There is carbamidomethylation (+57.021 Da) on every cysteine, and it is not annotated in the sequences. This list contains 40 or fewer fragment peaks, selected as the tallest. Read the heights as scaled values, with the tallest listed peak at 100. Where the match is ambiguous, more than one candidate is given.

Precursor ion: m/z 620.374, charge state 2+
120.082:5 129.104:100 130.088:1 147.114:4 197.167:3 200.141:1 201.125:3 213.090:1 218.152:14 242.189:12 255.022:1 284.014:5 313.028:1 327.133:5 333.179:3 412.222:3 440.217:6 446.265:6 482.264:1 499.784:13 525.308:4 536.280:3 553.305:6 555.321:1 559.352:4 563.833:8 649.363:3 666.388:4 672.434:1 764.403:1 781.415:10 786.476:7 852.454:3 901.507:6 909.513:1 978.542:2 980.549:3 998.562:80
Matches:
1. IKPDNLLLDAK: 0.99
Elemental formula: C56H98N14O17; Backbone bonds with an ion: 10 of 10; From protein: Serine/threonine-protein kinase 38-like (STK38L, Q9Y2H1); Protein positions: 214-224; Protein's organism: Homo sapiens
Fragment assignments:
| m/z | ion |
|---|---|
| 147.114 | y1 |
| 218.152 | y2 |
| 333.179 | y3 |
| 446.265 | y4 |
| 559.352 | y5 |
| 672.434 | y6 |
| 786.476 | y7 |
| 901.507 | y8 |
| 998.562 | y9 |
| 499.784 | y9^2 |
| 563.833 | y10^2 |
| 242.189 | b2 |
| 129.104 | y1-18 |
| 130.088 | y1-17 |
| 200.141 | y2-18 |
| 201.125 | y2-17 |
| 980.549 | y9-18 |
| 555.321 | y10-17^2 |
| 213.090 | internal PD |
| 327.133 | internal PDN |
| 440.217 | internal PDNL |
| 553.305 | internal PDNLL |
| 666.388 | internal PDNLLL |

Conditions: Species sampled: Homo sapiens. Fragmentation by HCD.